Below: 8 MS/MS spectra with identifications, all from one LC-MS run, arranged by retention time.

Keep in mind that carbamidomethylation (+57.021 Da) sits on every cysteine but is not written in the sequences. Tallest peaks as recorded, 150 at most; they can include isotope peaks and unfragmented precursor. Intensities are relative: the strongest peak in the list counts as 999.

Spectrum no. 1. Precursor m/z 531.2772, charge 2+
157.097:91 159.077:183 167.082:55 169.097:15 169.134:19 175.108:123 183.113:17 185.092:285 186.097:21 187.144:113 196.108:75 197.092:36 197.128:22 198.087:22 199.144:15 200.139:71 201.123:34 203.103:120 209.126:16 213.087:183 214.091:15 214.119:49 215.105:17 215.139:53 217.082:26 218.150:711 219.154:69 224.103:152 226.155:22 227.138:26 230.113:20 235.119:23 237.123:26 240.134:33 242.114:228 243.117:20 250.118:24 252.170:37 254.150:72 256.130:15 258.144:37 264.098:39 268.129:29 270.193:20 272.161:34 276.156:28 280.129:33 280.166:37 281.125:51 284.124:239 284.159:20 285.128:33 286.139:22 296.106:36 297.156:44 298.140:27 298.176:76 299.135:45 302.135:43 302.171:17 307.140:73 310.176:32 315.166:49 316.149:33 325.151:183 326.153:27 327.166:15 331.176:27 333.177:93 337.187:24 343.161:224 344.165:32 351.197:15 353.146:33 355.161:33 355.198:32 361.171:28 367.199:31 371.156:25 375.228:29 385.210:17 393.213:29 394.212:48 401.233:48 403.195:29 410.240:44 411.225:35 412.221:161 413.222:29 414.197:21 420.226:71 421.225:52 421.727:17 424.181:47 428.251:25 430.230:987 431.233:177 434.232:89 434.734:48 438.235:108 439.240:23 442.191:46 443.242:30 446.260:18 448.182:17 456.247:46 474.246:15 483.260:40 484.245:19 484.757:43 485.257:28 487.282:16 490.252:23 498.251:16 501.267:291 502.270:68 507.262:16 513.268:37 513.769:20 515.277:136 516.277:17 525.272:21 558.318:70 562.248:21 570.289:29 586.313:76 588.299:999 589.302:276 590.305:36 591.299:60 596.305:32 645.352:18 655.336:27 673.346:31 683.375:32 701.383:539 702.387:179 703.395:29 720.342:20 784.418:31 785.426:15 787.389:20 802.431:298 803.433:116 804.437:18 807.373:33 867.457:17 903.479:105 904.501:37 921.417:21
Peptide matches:
  GTTTLSAPDAK 99%
Protein match: Large ribosomal subunit protein bL35 (rpmI, Q5LMG4); Organism: Ruegeria pomeroyi
Annotation:
159.08	b2
169.10	int AP
175.11	int TT-28
185.09	int PD-28
186.10	int PD-28+i
187.14	int TL-28
197.13	int TL-18
200.14	y2-18
201.12	y2-17
203.10	int TT
213.09	int PD
214.09	int PD+i
215.14	int TL
218.15	y2
219.15	y2+i
242.11	b3-18
243.12	b3-18+i
254.15	int LSA-18
256.13	int SAP
272.16	int LSA
284.12	int APD
284.16	int TLS-18
285.13	int APD+i
286.14	y6-17^2
302.17	int TLS
315.17	y3-18
316.15	y3-17
333.18	y3
343.16	b4-18
344.17	b4-18+i
351.20	y7^2
355.16	int APDA
361.17	b4
371.16	int SAPD
412.22	y4-18
413.22	y4-18+i
430.23	y4
431.23	y4+i
443.24	y9-18^2
456.25	b5-18
483.26	y5-18
484.25	y5-17
501.27	y5
502.27	y5+i
570.29	y6-18
588.30	y6
589.30	y6+i
590.31	y6+2i
683.38	y7-18
701.38	y7
702.39	y7+i
703.40	y7+2i
784.42	y8-18
785.43	y8-18+i
802.43	y8
803.43	y8+i
804.44	y8+2i
903.48	y9

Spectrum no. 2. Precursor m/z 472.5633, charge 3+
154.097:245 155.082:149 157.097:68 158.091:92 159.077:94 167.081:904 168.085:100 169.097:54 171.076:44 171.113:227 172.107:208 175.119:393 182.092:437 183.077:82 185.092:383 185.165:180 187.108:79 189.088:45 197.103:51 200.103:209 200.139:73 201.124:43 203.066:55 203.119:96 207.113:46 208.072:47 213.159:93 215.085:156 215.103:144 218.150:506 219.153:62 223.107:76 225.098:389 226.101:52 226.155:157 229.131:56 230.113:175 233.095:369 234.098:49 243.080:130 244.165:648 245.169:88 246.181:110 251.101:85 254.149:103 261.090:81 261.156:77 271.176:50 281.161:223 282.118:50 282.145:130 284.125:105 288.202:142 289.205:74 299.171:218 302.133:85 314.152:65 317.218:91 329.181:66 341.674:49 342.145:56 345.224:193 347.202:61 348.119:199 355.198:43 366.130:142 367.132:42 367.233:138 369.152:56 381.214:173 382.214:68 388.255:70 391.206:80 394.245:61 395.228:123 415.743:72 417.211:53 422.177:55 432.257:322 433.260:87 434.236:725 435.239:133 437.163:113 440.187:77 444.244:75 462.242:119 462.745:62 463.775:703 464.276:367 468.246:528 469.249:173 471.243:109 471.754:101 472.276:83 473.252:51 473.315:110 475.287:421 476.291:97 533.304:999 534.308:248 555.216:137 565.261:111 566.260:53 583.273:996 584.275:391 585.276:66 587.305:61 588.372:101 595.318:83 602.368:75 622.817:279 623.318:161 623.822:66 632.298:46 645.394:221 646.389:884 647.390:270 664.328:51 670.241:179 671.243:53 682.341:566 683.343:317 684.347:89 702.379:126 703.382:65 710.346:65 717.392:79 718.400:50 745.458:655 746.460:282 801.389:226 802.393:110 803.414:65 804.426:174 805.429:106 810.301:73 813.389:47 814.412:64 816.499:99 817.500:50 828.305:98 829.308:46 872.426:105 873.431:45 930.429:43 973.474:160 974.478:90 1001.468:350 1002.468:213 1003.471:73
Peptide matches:
  SHGSADDTGISAAVK 90%
Protein match: Phosphate acyltransferase (plsX, Q5LQJ6); Organism: Ruegeria pomeroyi
Annotation:
197.10	a2
225.10	b2
226.10	b2+i
246.18	y2
282.12	b3
317.22	y3
369.15	b4
388.26	y4
422.18	b5-18
440.19	b5
475.29	y5
476.29	y5+i
555.22	b6
588.37	y6
645.39	y7
670.24	b7
671.24	b7+i
810.30	b9-18
828.31	b9
829.31	b9+i
Likely co-fragmented peptide: EMVDSYAK/2 at m/z 471.72, with y2 218.15, b2 261.09, y3 381.21, y4 468.25, y5 583.27, y6 682.34

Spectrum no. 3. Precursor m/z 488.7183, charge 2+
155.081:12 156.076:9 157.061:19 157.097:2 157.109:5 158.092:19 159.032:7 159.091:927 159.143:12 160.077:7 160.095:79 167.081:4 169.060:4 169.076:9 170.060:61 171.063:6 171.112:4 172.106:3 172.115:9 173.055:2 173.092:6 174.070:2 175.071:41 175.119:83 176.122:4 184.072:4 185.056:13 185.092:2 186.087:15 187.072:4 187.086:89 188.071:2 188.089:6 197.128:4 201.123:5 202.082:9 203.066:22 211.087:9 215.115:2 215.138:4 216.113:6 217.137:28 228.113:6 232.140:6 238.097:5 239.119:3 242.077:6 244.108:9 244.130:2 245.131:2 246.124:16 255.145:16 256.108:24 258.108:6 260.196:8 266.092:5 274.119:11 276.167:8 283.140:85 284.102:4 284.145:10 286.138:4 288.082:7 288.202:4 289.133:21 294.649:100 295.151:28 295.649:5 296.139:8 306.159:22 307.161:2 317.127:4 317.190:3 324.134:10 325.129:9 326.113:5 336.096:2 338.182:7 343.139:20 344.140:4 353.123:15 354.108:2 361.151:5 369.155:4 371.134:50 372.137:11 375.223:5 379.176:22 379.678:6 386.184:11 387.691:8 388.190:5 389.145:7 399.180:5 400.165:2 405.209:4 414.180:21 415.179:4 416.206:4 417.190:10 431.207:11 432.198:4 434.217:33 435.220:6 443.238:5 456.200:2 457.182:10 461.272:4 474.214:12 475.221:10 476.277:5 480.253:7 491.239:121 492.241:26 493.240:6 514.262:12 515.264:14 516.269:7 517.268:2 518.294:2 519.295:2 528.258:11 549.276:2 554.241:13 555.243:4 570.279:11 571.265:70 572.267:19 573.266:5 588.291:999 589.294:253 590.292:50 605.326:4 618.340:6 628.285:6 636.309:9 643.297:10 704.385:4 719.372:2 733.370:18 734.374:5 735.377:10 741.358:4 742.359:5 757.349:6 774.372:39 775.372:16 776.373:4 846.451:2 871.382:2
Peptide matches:
  DSWPGQMR 99%
Protein match: Acetyl-coenzyme A synthetase (acs, Q5LSF5); Organism: Ruegeria pomeroyi
Annotation:
155.08	int PG
157.11	y1-18
158.09	y1-17
159.09	imm(W)
160.10	imm(W)+i
175.07	a2
175.12	y1
176.12	y1+i
185.06	b2-18
186.09	int GQ
203.07	b2
246.12	y4^2
256.11	int SW-18
274.12	int SW
283.14	int PGQ
284.15	int PGQ+i
286.14	y5-17^2
289.13	y2-17
294.65	y5^2
295.15	y5^2+i
306.16	y2
307.16	y2+i
317.13	int GQM
361.15	a3
371.13	b3-18
372.14	b3-18+i
379.18	y6-17^2
379.68	y6-17^2+i
387.69	y6^2
388.19	y6^2+i
389.15	b3
414.18	int PGQM
415.18	int PGQM+i
416.21	y3-18
417.19	y3-17
431.21	y7^2
434.22	y3
435.22	y3+i
474.21	y4-17
491.24	y4
492.24	y4+i
493.24	y4+2i
571.27	y5-17
572.27	y5-17+i
573.27	y5-17+2i
588.29	y5
589.29	y5+i
590.29	y5+2i
757.35	y6-17
774.37	y6
775.37	y6+i
776.37	y6+2i

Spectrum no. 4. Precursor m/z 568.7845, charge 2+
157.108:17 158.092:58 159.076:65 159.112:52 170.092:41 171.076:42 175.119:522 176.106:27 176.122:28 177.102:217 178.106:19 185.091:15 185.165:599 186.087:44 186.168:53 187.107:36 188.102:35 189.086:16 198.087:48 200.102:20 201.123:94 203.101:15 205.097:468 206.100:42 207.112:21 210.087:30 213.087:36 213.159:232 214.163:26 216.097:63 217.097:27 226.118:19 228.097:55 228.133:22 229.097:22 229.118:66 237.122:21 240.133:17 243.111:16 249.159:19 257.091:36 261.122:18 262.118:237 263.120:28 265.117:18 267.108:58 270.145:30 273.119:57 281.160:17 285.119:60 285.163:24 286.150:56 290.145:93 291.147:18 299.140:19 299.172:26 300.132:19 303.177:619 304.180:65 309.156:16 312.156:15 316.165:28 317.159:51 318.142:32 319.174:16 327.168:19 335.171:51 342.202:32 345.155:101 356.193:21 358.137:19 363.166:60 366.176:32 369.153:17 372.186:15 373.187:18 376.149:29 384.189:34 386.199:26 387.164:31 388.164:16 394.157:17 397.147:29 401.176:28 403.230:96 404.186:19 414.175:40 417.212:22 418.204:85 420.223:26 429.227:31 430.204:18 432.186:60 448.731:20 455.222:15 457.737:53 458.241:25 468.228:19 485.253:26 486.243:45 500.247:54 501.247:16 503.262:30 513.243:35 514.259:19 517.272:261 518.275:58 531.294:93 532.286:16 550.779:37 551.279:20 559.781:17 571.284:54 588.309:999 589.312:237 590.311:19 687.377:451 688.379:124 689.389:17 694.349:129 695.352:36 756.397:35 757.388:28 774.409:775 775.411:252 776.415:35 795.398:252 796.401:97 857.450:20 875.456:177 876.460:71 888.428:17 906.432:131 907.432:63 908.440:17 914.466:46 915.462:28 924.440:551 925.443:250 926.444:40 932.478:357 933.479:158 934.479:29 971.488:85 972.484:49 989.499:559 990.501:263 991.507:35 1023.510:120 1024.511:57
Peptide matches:
  FGGTSVANLDR 90%
Protein match: Aspartokinase (SPO3035, Q5LP17); Organism: Ruegeria pomeroyi
Annotation:
157.11	y1-18
158.09	y1-17
159.08	int GT
159.11	int SV-28
171.08	int TS-18
175.12	y1
176.12	y1+i
177.10	a2
178.11	a2+i
186.09	int AN
187.11	int SV
189.09	int TS
198.09	int GGT-18
201.12	int LD-28
205.10	b2
206.10	b2+i
216.10	int GGT
228.13	int NL
229.12	int LD
262.12	b3
263.12	b3+i
273.12	y2-17
290.15	y2
291.15	y2+i
299.17	int ANL
335.17	a4
345.16	b4-18
363.17	b4
372.19	int SVAN
386.20	y3-17
403.23	y3
429.23	y8-18^2
432.19	b5-18
457.74	y9-18^2
458.24	y9-18^2+i
486.24	y10-18^2
500.25	y4-17
501.25	y4-17+i
517.27	y4
518.28	y4+i
559.78	parent-18^2
571.28	y5-17
588.31	y5
589.31	y5+i
590.31	y5+2i
687.38	y6
688.38	y6+i
756.40	y7-18
757.39	y7-17
774.41	y7
775.41	y7+i
776.42	y7+2i
857.45	y8-18
875.46	y8
876.46	y8+i
914.47	y9-18
915.46	y9-18+i
932.48	y9
933.48	y9+i
934.48	y9+2i
971.49	y10-18
972.48	y10-18+i
989.50	y10
990.50	y10+i
991.51	y10+2i
Likely co-fragmented peptide: IVETYLDQR/2 at m/z 568.80, with b2 213.16, y2 303.18, b3 342.20, y3 418.20, y5 694.35, y6 795.40, y7 924.44, y8 1023.51

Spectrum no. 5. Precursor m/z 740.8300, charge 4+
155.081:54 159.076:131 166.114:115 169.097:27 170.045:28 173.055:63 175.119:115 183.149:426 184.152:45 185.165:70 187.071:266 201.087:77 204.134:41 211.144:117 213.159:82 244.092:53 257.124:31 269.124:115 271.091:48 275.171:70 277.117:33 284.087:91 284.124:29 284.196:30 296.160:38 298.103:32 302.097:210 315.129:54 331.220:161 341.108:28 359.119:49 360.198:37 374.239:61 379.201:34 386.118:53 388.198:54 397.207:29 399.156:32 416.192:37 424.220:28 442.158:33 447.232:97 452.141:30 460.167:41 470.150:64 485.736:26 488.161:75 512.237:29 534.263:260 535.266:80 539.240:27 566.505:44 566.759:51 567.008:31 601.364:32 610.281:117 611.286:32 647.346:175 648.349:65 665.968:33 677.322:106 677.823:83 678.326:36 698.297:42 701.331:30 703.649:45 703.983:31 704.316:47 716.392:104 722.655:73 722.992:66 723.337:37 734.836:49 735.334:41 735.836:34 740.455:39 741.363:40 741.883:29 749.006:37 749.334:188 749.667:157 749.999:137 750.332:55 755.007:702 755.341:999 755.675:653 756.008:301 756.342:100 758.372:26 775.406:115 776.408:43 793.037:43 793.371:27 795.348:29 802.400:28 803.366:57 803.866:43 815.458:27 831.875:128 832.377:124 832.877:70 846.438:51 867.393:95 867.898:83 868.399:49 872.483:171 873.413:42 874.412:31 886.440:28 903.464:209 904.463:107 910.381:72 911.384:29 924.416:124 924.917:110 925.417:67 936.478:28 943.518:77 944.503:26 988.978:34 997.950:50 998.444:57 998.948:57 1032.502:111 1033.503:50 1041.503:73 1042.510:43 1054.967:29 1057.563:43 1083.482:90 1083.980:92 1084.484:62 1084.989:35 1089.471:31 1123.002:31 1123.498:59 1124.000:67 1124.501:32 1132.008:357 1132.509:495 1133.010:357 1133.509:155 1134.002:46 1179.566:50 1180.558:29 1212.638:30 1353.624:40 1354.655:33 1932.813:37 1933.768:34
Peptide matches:
  GEDGEPIPGNFNAGHDYGTAGLSEEDRR 99%
Protein match: Cytochrome c domain-containing protein (SPOA0039, Q5LLJ8); Organism: Ruegeria pomeroyi
Annotation:
155.08	int PG
159.08	a2
166.11	y2^2
173.06	int DG
175.12	y1
183.15	int PI-28
184.15	int PI-28+i
187.07	b2
211.14	int PI
269.12	int PGN
284.09	b3-18
284.12	int GEP
302.10	b3
331.22	y2
341.11	b4-18
359.12	b4
397.21	int GEPI
416.19	int PGNF
460.17	a5
470.15	b5-18
488.16	b5
677.32	y12^2
677.82	y12^2+i
678.33	y12^2+2i
698.30	b7
703.65	y19^3
703.98	y19^3+i
704.32	y19^3+2i
722.66	y20^3
722.99	y20^3+i
734.84	y13^2
735.33	y13^2+i
735.84	y13^2+2i
755.01	y21^3
755.34	y21^3+i
755.68	y21^3+2i
756.01	y21^3+3i
795.35	b8
803.37	y14^2
803.87	y14^2+i
831.88	y15^2
832.38	y15^2+i
832.88	y15^2+2i
867.39	y16^2
867.90	y16^2+i
868.40	y16^2+2i
886.44	y7-18
924.42	y17^2
924.92	y17^2+i
925.42	y17^2+2i
997.95	y18^2
998.44	y18^2+i
998.95	y18^2+2i
1032.50	y9
1033.50	y9+i
1054.97	y19^2
1083.48	y20^2
1083.98	y20^2+i
1084.48	y20^2+2i
1084.99	y20^2+3i
1123.00	y21-18^2
1123.50	y21-17^2
1124.00	y21-17^2+i
1124.50	y21-17^2+2i
1132.01	y21^2
1132.51	y21^2+i
1133.01	y21^2+2i
1133.51	y21^2+3i

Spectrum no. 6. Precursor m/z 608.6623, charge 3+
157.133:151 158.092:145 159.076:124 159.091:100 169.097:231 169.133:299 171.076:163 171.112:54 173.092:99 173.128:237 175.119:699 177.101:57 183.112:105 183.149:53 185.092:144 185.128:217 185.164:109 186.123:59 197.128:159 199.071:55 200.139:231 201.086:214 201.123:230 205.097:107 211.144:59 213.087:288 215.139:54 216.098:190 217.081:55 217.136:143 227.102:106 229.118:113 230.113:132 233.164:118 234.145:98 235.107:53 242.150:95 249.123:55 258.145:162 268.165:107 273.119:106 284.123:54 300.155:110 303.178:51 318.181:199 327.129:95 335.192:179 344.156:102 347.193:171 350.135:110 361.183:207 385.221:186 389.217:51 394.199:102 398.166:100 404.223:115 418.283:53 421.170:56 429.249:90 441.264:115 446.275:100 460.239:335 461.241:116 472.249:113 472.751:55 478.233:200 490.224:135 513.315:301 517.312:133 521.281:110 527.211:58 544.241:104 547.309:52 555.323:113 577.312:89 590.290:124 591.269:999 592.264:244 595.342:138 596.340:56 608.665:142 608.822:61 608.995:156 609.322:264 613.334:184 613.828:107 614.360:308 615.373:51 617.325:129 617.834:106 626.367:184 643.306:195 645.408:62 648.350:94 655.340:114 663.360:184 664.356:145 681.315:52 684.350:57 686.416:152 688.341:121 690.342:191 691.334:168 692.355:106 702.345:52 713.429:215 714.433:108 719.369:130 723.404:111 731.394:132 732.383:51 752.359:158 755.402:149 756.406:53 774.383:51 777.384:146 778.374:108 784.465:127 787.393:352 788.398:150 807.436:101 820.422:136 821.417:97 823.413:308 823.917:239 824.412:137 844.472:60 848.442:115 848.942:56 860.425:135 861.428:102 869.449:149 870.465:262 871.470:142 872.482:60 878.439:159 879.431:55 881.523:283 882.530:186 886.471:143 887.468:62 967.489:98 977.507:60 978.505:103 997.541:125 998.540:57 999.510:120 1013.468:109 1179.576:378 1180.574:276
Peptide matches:
  KGFIAKPDFTQIMAEK 90%
Protein match: Metallo-beta-lactamase family protein (SPO3036, Q5LP16); Organism: Ruegeria pomeroyi
Annotation:
158.09	b3-18^2
169.10	b2-17
186.12	b2
258.15	y2-18
347.19	y3
418.28	a4
429.25	b8^2
446.28	b4
478.23	y4
517.31	b5
590.29	y10^2
608.67	parent^3
609.00	parent^3+i
617.33	b11^2
645.41	b6
702.35	y6-17
719.37	y6
820.42	y7
848.44	y15^2
848.94	y15^2+i
967.49	y8
1179.58	y10
1180.57	y10+i
Likely co-fragmented peptide: RLDLGAENKLDTGFDPVTEADR/4 at m/z 608.81, with y1 175.12, y3 361.18, b3 385.22, y4 490.22, b5 555.32, y5 591.27, y6 690.34, b7 755.40, y7 787.39, b8 869.45, b9 997.54

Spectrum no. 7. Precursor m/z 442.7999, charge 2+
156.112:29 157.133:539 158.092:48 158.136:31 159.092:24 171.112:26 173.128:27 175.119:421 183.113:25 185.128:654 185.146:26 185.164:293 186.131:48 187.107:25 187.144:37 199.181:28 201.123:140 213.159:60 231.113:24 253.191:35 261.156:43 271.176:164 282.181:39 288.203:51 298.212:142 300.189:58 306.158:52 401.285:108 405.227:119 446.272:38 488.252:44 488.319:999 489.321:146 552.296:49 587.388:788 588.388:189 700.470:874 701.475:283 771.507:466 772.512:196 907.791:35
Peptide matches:
  LALVSILR 99%
Protein match: Uracil phosphoribosyltransferase (upp, Q5LPC2); Organism: Ruegeria pomeroyi
Annotation:
157.13	a2
158.09	y1-17
158.14	a2+i
173.13	int SI-28
175.12	y1
183.11	int SI-18
185.13	b2
185.16	int LV-28
186.13	b2+i
187.11	int VS
201.12	int SI
213.16	int LV
271.18	y2-17
282.18	int LVS-18
288.20	y2
298.21	b3
300.19	int LVS
401.29	y3
488.32	y4
489.32	y4+i
587.39	y5
588.39	y5+i
700.47	y6
701.48	y6+i
771.51	y7
772.51	y7+i

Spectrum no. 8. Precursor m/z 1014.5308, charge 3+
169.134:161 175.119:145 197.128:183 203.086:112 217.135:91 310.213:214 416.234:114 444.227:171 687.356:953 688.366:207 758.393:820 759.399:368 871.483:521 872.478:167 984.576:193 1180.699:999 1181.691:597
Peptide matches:
  MAAGLANDLASTLLMATDTPVLIAPAMNVR 90%
Protein match: Coenzyme A biosynthesis bifunctional protein CoaBC (coaBC, Q5LWD4); Organism: Ruegeria pomeroyi
Annotation:
169.13	int PV-28
175.12	y1
197.13	int PV
203.09	b2
310.21	int PVL
416.23	a5
444.23	b5
687.36	y6
758.39	y7
759.40	y7+i
871.48	y8
984.58	y9
1180.70	y11

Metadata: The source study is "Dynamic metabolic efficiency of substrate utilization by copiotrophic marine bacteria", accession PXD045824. The study's record names Alteromonas macleodii and Ruegeria pomeroyi DSS-3. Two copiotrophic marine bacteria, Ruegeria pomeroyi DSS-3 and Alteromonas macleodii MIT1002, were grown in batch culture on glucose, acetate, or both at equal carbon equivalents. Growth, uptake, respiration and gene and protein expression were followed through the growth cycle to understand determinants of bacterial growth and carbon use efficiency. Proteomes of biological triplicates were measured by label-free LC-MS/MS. Conditions of this sample: strain: DSS-3; material: cells; medium: acetate. Protease used: trypsin. Tandem mass spectra were obtained on Orbitrap Fusion.